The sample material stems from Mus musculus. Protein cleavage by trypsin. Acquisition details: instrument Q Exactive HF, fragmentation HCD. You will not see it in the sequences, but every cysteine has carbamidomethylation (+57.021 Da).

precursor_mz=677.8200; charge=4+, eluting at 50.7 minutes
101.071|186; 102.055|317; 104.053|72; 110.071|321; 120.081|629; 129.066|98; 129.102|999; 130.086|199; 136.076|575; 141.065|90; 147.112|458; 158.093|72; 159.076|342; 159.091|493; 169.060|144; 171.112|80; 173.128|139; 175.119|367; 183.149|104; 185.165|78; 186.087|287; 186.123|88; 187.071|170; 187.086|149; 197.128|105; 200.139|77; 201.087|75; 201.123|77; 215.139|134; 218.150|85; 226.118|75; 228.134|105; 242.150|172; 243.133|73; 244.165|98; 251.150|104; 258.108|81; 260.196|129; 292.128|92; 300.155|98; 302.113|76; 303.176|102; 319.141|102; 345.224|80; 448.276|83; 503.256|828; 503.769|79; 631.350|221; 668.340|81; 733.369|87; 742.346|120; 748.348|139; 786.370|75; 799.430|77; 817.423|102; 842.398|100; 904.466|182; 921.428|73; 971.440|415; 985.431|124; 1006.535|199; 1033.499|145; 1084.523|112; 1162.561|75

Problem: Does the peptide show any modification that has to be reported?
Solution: No, none.

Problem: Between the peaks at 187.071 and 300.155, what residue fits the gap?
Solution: The two peaks differ by 113.084; this matches leucine or isoleucine (L/I), residue mass 113.084.

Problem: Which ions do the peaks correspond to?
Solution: 503.256: y_5, 136.076: Imm-Y, 159.091: Imm-W, 971.440: b_8, 175.119: y_1, 159.076: a_2, 102.055: Imm-E, 631.350: y_6, 101.071: Imm-Q, 904.466: y_8, 187.071: b_2, 1033.499: y_9, 169.060: b_2-H2O, 748.348: y_13++, 1084.523: b_9, 817.423: y_7, 842.398: b_7, 300.155: b_3, 158.093: y_1-NH3

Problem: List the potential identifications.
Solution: DALQREEELEGNYQESWKPSGSR
How sure: 99%

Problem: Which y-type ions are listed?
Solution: y1, y5, y6, y7, y8, y9 and y13.

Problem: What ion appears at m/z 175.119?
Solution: Peak at m/z 175.119, assigned y_1: the last residue (R), charge 1+.

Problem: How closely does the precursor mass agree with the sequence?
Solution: From the calculated m/z, 677.8191, an error of +1.3 ppm follows.

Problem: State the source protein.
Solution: Elongin-A (Eloa, Q8CB77), residues 100 to 122.